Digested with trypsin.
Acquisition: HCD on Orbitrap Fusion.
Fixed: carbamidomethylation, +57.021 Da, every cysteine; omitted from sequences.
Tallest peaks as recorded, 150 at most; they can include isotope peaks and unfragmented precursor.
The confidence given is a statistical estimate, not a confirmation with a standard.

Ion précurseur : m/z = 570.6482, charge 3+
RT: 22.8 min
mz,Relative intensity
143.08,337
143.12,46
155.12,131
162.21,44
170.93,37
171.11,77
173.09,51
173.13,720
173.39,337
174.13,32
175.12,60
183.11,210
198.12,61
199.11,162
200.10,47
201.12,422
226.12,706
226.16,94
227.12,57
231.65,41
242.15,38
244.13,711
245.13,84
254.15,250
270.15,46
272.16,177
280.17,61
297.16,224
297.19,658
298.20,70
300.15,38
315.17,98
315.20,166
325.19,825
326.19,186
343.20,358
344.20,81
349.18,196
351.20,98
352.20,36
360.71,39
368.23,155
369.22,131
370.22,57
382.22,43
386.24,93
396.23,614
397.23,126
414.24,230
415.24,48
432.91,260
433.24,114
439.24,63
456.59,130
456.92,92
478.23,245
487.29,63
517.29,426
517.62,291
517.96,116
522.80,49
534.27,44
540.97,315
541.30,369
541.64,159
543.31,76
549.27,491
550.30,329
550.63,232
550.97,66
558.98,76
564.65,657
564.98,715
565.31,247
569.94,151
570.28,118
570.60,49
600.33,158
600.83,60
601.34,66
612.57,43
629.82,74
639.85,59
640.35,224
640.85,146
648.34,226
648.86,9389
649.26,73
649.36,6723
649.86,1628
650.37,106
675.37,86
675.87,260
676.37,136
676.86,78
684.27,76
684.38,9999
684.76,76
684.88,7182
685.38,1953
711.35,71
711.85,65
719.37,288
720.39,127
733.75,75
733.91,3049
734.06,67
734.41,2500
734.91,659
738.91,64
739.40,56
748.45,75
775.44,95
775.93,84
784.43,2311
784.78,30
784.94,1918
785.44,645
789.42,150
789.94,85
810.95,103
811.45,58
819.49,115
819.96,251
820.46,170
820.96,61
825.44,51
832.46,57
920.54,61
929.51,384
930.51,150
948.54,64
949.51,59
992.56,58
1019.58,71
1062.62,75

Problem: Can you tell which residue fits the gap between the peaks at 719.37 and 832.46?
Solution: A residue mass of 113.08, that of leucine or isoleucine (L/I), matches the observed gap of 113.09.

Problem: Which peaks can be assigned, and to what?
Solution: 143.08 b2 | 143.12 int. VA-28 | 171.11 int. VA | 173.09 int. AT | 173.13 int. TV-28 | 174.13 int. TV-28 M+1 | 175.12 y1 | 183.11 int. TV-18 | 201.12 int. TV | 226.12 b3-18 | 227.12 b3-18 M+1 | 242.15 int. AVA | 244.13 b3 | 245.13 b3 M+1 | 254.15 int. ATV-18 | 272.16 int. ATV | 300.15 int. VAE | 315.20 a4 | 325.19 b4-18 | 326.19 b4-18 M+1 | 343.20 b4 | 344.20 b4 M+1 | 349.18 y3 | 369.22 int. TVAP | 370.22 int. TVAP M+1 | 382.22 b8-18^2 | 386.24 a5 | 396.23 b5-18 | 397.23 b5-18 M+1 | 414.24 b5 | 415.24 b5 M+1 | 439.24 int. APNR | 478.23 y4 | 487.29 b10-18^2 | 522.80 b11-18^2 | 543.31 y10^2 | 549.27 y5 | 564.65 prec-18^3 | 564.98 prec-18^3 M+1 | 565.31 prec-18^3 M+2 | 600.33 y11^2 | 600.83 y11^2 M+1 | 601.34 y11^2 M+2 | 639.85 y12-18^2 | 640.35 y12-17^2 | 640.85 y12-17^2 M+1 | 648.34 y6 | 648.86 y12^2 | 649.36 y12^2 M+1 | 649.86 y12^2 M+2 | 675.37 y13-18^2 | 675.87 y13-17^2 | 676.37 y13-17^2 M+1 | 684.38 y13^2 | 684.88 y13^2 M+1 | 685.38 y13^2 M+2 | 719.37 y7 | 733.91 y14^2 | 734.41 y14^2 M+1 | 734.91 y14^2 M+2 | 775.44 y15-18^2 | 775.93 y15-17^2 | 784.43 y15^2 | 784.94 y15^2 M+1 | 785.44 y15^2 M+2 | 810.95 y16-18^2 | 811.45 y16-18^2 M+1 | 819.96 y16^2 | 820.46 y16^2 M+1 | 832.46 y8 | 929.51 y9 | 930.51 y9 M+1

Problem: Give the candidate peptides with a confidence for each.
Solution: AATVAPNRPIAVAESSR
Chance of being right: 99%

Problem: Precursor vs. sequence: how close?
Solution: The expected m/z is 570.6480, making the error +0.4 ppm.

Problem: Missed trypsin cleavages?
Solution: None.